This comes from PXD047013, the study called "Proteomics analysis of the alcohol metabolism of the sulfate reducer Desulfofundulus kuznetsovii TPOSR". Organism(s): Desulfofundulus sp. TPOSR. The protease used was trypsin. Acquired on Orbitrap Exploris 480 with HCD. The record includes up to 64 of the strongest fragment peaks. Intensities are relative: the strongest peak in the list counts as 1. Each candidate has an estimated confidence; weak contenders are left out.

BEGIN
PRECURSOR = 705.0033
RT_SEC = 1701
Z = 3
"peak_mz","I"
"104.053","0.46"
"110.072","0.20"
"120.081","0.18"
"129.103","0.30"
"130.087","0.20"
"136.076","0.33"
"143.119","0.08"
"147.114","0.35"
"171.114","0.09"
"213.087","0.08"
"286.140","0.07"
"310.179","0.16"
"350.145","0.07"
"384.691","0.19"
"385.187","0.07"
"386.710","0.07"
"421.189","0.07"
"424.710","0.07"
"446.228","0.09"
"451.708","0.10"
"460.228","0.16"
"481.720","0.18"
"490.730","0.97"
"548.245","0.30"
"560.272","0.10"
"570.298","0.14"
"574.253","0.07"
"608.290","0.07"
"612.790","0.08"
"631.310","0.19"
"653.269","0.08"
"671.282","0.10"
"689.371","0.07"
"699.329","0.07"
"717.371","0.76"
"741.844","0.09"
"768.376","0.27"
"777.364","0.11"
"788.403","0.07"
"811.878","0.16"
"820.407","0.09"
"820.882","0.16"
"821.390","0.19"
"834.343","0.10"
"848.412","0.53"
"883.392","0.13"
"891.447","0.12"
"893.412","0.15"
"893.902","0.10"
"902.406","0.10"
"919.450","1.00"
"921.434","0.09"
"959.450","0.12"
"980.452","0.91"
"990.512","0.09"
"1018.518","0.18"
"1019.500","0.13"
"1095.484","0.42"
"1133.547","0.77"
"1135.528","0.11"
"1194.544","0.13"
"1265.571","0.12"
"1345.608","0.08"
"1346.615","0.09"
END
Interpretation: NIRDAFMAVDPDHASYYK
Est. probability: 0.99
Monoisotopic mass: 2111.9735 Da
Mass error: +6.9 ppm
Source protein: Zinc transport system substrate-binding protein (SAMN02745219_02043, A0A1M6HM04)
Measured neutral mass: 2111.988 Da
Stretches of unproven order: N1-A5
Annotated peaks:
- 919.45: b8+
- 490.73: y8++
- 980.45: y8+
- 1133.55: b10+
- 717.37: b6+
- 848.41: b7+
- 104.05: imm(M)
- 1095.48: y9+
- 147.11: y1+
- 136.08: imm(Y)
- 129.10: y1-H2O+
- 548.25: y9++
- 768.38: y6+
- 130.09: y1-NH3+
- 110.07: imm(H)
- 384.69: y6++
- 821.39: b15++ 13C
- 631.31: y5+
- 1018.52: b9+
- 120.08: imm(F)
- 481.72: y8-H2O++
- 310.18: y2+
- 460.23: b8++
- 811.88: b15-H2O++
- 820.88: b15++
- 893.41: b16-H2O++
- 570.30: b5+
- 1194.54: y10+
- 883.39: y7+
- 1265.57: y11+
- 777.36: b14++
- 560.27: y4+
- 902.41: b16++
- 671.28: int. PDHASY
- 893.90: b16-NH3++
- 451.71: b8-NH3++
- 741.84: b13++
- 171.11: int. AV
- 213.09: int. DP
- 143.12: int. AV-CO
- 689.37: a6+
- 286.14: int. AVD
- 424.71: b7++
- 699.33: prec-NH3+++
- 350.15: int. PDH